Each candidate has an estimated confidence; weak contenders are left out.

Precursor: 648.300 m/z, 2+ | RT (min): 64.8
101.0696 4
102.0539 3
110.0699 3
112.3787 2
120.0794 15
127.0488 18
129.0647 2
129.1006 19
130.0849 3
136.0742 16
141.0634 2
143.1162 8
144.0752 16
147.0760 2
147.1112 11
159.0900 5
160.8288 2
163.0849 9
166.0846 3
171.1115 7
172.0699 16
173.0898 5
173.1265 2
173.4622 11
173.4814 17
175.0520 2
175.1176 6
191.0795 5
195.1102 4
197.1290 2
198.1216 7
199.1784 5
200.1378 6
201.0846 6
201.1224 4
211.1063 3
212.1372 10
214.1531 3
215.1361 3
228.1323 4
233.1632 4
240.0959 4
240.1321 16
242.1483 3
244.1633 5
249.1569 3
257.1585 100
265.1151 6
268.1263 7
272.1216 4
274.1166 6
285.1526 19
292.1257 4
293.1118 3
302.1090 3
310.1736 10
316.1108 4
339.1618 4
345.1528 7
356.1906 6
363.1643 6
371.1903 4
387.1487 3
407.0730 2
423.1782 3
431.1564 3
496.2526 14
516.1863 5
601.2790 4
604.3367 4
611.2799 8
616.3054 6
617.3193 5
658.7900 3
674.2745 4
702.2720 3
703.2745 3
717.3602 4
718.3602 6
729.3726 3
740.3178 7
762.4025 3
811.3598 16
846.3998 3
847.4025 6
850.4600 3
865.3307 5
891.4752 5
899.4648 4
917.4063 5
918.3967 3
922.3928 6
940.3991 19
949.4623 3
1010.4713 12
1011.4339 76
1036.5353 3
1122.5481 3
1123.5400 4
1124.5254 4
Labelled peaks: 147.1112 is y(1), 310.1736 is y(2), 496.2526 is y(3), 611.2799 is y(4), 740.3178 is y(5), 811.3598 is y(6), 940.3991 is y(7), 1011.4339 is y(8), 1124.5254 is y(9), 172.0699 is b(1), 285.1526 is b(2), 356.1906 is b(3), 129.1006 is y(1)-H2O, 130.0849 is y(1)-NH3, 922.3928 is y(7)-H2O, 268.1263 is b(2)-NH3, 339.1618 is b(3)-NH3, 144.0752 is a(1), 257.1585 is a(2), 173.0898 is internal AE-CO, 201.0846 is internal AE, 272.1216 is internal AEA, 274.1166 is internal DW-CO, 302.1090 is internal DW, 316.1108 is internal AED, 431.1564 is internal EDW, 102.0539 is imm E, 136.0742 is imm Y, 159.0900 is imm W
Suggested sequence: [+57.0215]-NIAEAEDWYK
How sure: 85%
Elemental formula: C58H82N14O20
Calculated monoisotopic mass: 1294.5830 Da
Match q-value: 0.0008

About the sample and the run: The material is from Labeo rohita. Experimental condition: material: intestine tissue; treatment: vehicle (PBS injection); time: 48 hours post infection. Protease: trypsin. The fragmentation method was HCD, and the measurements were made on Orbitrap Fusion.